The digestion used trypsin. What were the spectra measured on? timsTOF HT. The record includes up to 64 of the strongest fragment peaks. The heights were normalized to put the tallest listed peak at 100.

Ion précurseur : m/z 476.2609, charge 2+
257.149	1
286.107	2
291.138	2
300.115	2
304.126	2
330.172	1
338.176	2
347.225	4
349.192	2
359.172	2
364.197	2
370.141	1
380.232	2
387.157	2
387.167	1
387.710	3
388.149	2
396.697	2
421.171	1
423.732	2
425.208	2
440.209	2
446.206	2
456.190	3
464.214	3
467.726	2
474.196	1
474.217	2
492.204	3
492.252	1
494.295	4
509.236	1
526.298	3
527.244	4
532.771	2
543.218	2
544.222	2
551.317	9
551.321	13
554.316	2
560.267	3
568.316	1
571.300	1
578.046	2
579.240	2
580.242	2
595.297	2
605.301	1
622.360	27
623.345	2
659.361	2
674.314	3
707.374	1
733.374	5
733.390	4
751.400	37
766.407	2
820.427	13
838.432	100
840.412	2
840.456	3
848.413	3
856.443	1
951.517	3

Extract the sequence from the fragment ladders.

Precursor at m/z 476.2609 and 2+, hence neutral mass 950.507 Da.

y series | from C-terminus | start H2O + H+ (19.018):
y 347.225: +328.207 = a stretch of undetermined residues
y 494.295: +147.070 = F
y 551.317: +57.022 = G
y 622.360: +71.043 = A
y 751.400: +129.040 = E
y 838.432: +87.032 = S
MH+ - last y ion: 113.08 = L/I

With a proton (1.007) as the starting point, the b ladder from the N-terminus reads:
b 330.172: +329.165 = a stretch of undetermined residues
b 605.301: +275.129 = a gap that may be F + Q, or K + M(+15.99) (this step gives no order)
Gap between the last b ion and the whole peptide (MH+, less water): 328.20 = a stretch of undetermined residues

These singly charged ions give only part of the sequence: LSEAGF(328.207 Da). Any L could be I.

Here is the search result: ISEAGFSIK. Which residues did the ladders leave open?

The gap of 328.207 is SIK, calculated 328.211.
Total: 950.507 Da calculated, 950.507 Da from the precursor.

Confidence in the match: 0.99
Assigned peaks: 347.225 y3 +SIK; 494.295 y4 +F; 551.317 y5 +G; 622.360 y6 +A; 751.400 y7 +E; 838.432 y8 +S; 330.172 b3 +ISE; 605.301 b6 +AGF; 733.390 y7-H2O; 820.427 y8-H2O; 440.209 b5-H2O; 674.314 b7-H2O; 951.517 precursor